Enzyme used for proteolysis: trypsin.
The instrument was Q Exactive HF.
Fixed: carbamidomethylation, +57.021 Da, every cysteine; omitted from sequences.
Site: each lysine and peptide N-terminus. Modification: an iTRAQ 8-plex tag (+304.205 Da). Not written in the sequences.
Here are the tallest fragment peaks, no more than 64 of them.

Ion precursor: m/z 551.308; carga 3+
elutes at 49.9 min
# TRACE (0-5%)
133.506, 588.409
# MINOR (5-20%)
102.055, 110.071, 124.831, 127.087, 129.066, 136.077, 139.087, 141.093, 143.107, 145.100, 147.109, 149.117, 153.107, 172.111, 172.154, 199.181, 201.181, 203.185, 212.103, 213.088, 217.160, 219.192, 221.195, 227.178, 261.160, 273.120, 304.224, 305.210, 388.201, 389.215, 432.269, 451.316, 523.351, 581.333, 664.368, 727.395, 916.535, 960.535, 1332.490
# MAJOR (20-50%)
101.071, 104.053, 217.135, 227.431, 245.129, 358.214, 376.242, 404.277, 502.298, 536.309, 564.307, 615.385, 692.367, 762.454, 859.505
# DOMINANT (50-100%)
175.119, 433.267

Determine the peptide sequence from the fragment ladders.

The precursor m/z of 551.308 at charge 3+ translates to a neutral mass of 1650.902 Da.

y series | from C-terminus | start H2O + H+ (19.018):
y1 175.119: +156.101 = R
y3 389.215: +214.096 = perhaps D + V (order unknown)
y4 502.298: +113.083 = L/I
y5 615.385: +113.087 = L/I
y6 762.454: +147.069 = F
y7 859.505: +97.051 = P
y8 960.535: +101.030 = T
The gap from the last y ion to the whole peptide (MH+) is 691.37, which corresponds to a gap, left open

b series, read from the N-terminus, beginning at a proton (1.007):
b1 376.242: +375.235 = A with the terminal +304.21
b2 433.267: +57.025 = G
b3 564.307: +131.040 = M
b4 692.367: +128.060 = Q

Putting the steps together: AGMQTPFLL[214.096]R. This is not a full sequence. Mass does not tell L from I, so L stands for either.

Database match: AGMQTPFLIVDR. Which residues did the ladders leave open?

VD weighs 214.095, for the gap of 214.096.
Total: 1650.907 Da calculated, 1650.902 Da from the precursor.

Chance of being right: 99%
Annotation: 101.071 (immonium Q), 104.053 (immonium M), 175.119 (y1), 199.181 (internal LI-CO), 217.135 (internal PF-CO), 227.178 (internal LI), 245.129 (internal PF), 261.160 (internal FL), 273.120 (y2-NH3), 305.210 (tag ion), 358.214 (internal PFL), 376.242 (b1), 389.215 (y3), 433.267 (b2), 502.298 (y4), 536.309 (a3), 564.307 (b3), 615.385 (y5), 692.367 (b4), 762.454 (y6), 859.505 (y7), 960.535 (y8)